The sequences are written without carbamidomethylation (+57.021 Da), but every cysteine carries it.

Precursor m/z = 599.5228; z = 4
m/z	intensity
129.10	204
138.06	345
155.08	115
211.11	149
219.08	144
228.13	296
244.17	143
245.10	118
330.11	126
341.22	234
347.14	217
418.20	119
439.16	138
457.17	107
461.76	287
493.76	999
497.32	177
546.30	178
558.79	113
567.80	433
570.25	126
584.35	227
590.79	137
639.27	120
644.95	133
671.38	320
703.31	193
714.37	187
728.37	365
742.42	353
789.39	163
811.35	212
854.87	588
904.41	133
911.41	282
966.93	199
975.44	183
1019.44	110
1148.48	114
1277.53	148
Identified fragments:
y3 +RQD: 418.20
y4 +K: 546.30
y6 +NE: 789.39
y7 +D: 904.41
y8 +D: 1019.44
y9 +E: 1148.48
y10 +E: 1277.53
y10^2: 639.27
y11^2 +K: 703.31
y13^2 +SE: 811.35
y14^2 +S: 854.87
y14^3: 570.25
y15^2 +I: 911.41
y16^2 +Q: 975.44
b2 +VQ: 228.13
y16-NH3^2: 966.93
b2-NH3: 211.11
internal QAM(+15.99): 347.14
Best match: VQAM(+15.99)QISSEKEEDDNEKRQD [99%]
PTMs: oxidation on M4
Formula: C94H155N29O42S
Precursor mass error: +0.7 ppm
Intensity explained: 40%
Backbone bonds with an ion: 13 of 19
From protein: Protein CDV3 homolog (CDV3, Q9UKY7)
Protein positions: 100-119
Taxon: Homo sapiens
Observed mass: 2394.062 Da
Order not fixed by the main ion series: V1-Q2, A3-M4, S8-E9, N15-E16, R18-D20

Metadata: In terms of species, the sample is from Homo sapiens. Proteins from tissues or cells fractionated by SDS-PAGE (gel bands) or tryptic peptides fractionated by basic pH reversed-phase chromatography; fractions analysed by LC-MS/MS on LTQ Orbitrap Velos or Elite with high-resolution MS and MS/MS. Experimental condition: clinical group: histologically normal; time: fetal; material: testis; extract: basic reversed-phase peptide fractionation; method: basic reversed-phase fractionation, LTQ Orbitrap Elite; fraction: 09. Note that fragmentation was by HCD.